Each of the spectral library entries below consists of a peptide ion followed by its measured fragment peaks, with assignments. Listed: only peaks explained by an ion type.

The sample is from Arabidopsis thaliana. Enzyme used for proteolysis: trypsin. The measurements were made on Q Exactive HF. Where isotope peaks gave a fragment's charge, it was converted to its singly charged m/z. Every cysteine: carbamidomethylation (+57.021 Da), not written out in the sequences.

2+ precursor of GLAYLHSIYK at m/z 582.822
m/z=84.08; relInt=14; label=Imm-K-NH3
m/z=86.10; relInt=100; label=Imm-L/I
m/z=110.07; relInt=24; label=Imm-H
m/z=129.10; relInt=30; label=y1-H2O
m/z=130.09; relInt=16; label=y1-NH3
m/z=136.08; relInt=37; label=Imm-Y
m/z=143.12; relInt=59; label=a2
m/z=147.11; relInt=30; label=y1
m/z=171.11; relInt=43; label=b2
m/z=242.15; relInt=25; label=b3
m/z=310.18; relInt=13; label=y2
m/z=510.29; relInt=12; label=y4
m/z=647.35; relInt=24; label=y5
m/z=760.43; relInt=24; label=y6
m/z=923.50; relInt=34; label=y7
m/z=994.54; relInt=47; label=y8
Probability: 0.99

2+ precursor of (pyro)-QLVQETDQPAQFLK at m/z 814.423
m/z=120.08; relInt=14; label=Imm-F
m/z=129.10; relInt=13; label=y1-H2O
m/z=130.09; relInt=14; label=y1-NH3
m/z=147.11; relInt=28; label=y1
m/z=226.12; relInt=6; label=int. QP
m/z=228.13; relInt=39; label=int. VQ
m/z=240.10; relInt=8; label=int. QE-H2O
m/z=244.09; relInt=6; label=int. DQ
m/z=258.11; relInt=40; label=int. QE
m/z=260.20; relInt=17; label=y2
m/z=296.20; relInt=18; label=a3
m/z=297.16; relInt=15; label=int. QPA
m/z=324.19; relInt=33; label=b3
m/z=341.15; relInt=6; label=int. DQP
m/z=341.22; relInt=14; label=int. LVQ
m/z=357.18; relInt=14; label=int. VQE
m/z=359.15; relInt=7; label=int. QET
m/z=407.27; relInt=29; label=y3
m/z=444.22; relInt=8; label=int. PAQF
m/z=452.25; relInt=21; label=b4
m/z=474.18; relInt=10; label=int. QETD
m/z=557.31; relInt=6; label=int. PAQFL
m/z=581.29; relInt=20; label=b5
m/z=643.82; relInt=20; label=y11-H2O++
m/z=682.34; relInt=8; label=b6
m/z=703.41; relInt=100; label=y6
m/z=946.50; relInt=23; label=y8
m/z=1047.55; relInt=60; label=y9
m/z=1158.59; relInt=7; label=y10-H2O
m/z=1176.59; relInt=41; label=y10
m/z=1287.62; relInt=9; label=y11-NH3
Probability: 0.99

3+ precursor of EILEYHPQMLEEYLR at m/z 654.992
m/z=136.08; relInt=9; label=Imm-Y
m/z=175.12; relInt=8; label=y1
m/z=215.14; relInt=60; label=a2
m/z=225.12; relInt=4; label=b2-H2O
m/z=226.12; relInt=4; label=int. PQ
m/z=243.13; relInt=18; label=b2
m/z=273.14; relInt=6; label=int. YH-CO
m/z=288.20; relInt=2; label=y2
m/z=301.13; relInt=19; label=int. YH
m/z=338.21; relInt=5; label=b3-H2O
m/z=412.16; relInt=4; label=int. EYH-H2O
m/z=430.17; relInt=12; label=int. EYH
m/z=451.27; relInt=6; label=y3
m/z=543.26; relInt=11; label=int. LEYH
m/z=580.31; relInt=12; label=y4
m/z=709.35; relInt=20; label=y5
m/z=953.48; relInt=6; label=y7
m/z=992.48; relInt=6; label=b8-H2O
m/z=1081.52; relInt=3; label=y8
m/z=1123.53; relInt=6; label=b9-H2O
m/z=1178.59; relInt=100; label=y9
m/z=1297.64; relInt=10; label=y10-H2O
m/z=1315.65; relInt=17; label=y10
m/z=1478.71; relInt=20; label=y11
m/z=1589.74; relInt=19; label=y12-H2O
m/z=1607.75; relInt=34; label=y12
m/z=1720.84; relInt=69; label=y13
Probability: 0.99